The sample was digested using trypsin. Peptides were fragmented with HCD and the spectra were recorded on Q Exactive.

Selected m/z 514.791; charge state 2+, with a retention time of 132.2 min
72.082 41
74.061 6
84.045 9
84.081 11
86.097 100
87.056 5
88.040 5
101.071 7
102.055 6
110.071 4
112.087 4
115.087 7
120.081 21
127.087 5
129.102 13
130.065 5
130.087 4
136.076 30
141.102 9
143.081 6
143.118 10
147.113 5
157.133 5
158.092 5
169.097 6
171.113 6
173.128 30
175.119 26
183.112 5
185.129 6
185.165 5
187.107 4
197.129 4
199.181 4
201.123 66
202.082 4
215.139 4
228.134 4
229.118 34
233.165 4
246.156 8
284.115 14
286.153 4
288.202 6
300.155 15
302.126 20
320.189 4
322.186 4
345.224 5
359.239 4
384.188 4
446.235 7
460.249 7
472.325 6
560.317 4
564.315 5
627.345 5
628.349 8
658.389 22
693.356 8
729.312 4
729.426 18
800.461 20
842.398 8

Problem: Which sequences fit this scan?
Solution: DLAAGELALR (confidence 99%)

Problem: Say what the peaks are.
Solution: 84.045 = imm. E-H2O, 86.097 = imm. L/I, 88.040 = a1, 102.055 = imm. E, 112.087 = imm. R-NH3, 115.087 = AA-CO internal, 143.081 = AA internal, 157.133 = LA-CO internal, 158.092 = y1-NH3, 175.119 = y1, 185.129 = LA internal, 201.123 = a2, 229.118 = b2, 288.202 = y2, 300.155 = b3, 359.239 = y3, 472.325 = y4, 658.389 = y6, 729.426 = y7, 800.461 = y8

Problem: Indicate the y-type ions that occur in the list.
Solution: y1, y2, y3, y4, y6, y7 and y8.

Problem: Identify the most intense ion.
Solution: m/z: 86.097 | Ion: imm. L/I | Description: the immonium ion of leucine or isoleucine

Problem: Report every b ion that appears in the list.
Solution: b2 and b3.